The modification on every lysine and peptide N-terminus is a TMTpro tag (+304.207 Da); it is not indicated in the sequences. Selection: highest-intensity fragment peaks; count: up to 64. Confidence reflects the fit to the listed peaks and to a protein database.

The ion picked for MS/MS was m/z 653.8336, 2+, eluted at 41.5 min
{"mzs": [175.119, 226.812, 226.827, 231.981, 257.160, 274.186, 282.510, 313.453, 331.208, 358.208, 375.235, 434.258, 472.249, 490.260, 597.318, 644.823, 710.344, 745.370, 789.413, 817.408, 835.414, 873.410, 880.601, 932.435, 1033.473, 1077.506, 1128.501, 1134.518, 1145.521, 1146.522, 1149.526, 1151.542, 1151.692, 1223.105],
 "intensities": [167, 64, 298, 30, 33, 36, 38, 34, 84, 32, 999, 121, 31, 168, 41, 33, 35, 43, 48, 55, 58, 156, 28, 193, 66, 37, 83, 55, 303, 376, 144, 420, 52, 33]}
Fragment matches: 175.12 -> y1 +R, 274.19 -> y2 +V, 375.24 -> y3 +T, 490.26 -> y4 +N[Deamidated], 710.34 -> y6 +GY, 873.41 -> y7 +Y, 434.26 -> b1 +E, 597.32 -> b2 +Y, 817.41 -> b4 +GY, 932.44 -> b5 +N[Deamidated], 1033.47 -> b6 +T, 257.16 -> y2-NH3, 358.21 -> y3-NH3, 472.25 -> y4-H2O, 789.41 -> a4, 644.82 -> precursor-H2O(2+)
What it could be: {"EYGYN[Deamidated]TVR": "almost certain, 99%"}
Elemental formula: C52[13C]7H88N12[15N]2O19
Calculated mass: 1305.6526 Da
Explained intensity: 50%
Cleavages seen: 6 of 7
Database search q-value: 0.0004
Protein match: Putative hydrolase (Bd0978, Q6MP85)
Location: 75-82
Organism: Bdellovibrio bacteriovorus
Order taken from the database: G3-Y4

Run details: Proteolysis was carried out with trypsin. Measurements were performed with Orbitrap Fusion Lumos as the instrument.